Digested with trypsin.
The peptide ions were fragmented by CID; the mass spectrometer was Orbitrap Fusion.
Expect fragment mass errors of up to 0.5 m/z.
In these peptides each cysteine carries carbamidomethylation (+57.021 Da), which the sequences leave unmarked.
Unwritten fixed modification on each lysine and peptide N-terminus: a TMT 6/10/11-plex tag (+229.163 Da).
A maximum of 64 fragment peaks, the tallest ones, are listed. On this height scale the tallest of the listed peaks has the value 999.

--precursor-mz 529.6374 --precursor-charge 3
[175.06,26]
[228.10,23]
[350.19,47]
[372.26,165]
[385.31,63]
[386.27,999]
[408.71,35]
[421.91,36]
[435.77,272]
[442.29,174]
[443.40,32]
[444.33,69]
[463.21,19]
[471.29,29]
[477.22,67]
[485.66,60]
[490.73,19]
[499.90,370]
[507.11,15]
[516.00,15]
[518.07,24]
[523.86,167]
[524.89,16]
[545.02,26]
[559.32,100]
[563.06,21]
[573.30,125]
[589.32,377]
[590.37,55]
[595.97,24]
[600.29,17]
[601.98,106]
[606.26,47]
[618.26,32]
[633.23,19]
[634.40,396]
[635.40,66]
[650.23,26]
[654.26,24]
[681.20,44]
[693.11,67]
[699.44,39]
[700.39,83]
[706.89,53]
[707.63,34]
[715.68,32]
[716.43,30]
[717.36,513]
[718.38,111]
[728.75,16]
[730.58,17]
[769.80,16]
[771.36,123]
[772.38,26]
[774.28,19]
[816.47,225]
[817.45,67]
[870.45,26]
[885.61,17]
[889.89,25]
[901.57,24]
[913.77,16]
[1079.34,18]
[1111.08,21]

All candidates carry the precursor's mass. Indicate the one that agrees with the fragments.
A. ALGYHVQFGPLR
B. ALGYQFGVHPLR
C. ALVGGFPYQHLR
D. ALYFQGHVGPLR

A, ALGYHVQFGPLR. b and y ions that find a matching peak: 19 for A, 8 for B, 5 for C and 8 for D.

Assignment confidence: 0.99
Peak labels:
175.06 y1
385.31 y3
442.29 y4
589.32 y5
717.36 y6
816.47 y7
408.71 y7++
477.22 y8++
471.29 b3
634.40 b4
771.36 b5
870.45 b6
435.77 b6++
499.90 b7++
573.30 b8++
601.98 b9++
706.89 b11++
700.39 y6-NH3
386.27 a2
523.86 prec-H2O+++
590.37 y5 isotope
635.40 b4 isotope
718.38 y6 isotope
772.38 b5 isotope
817.45 y7 isotope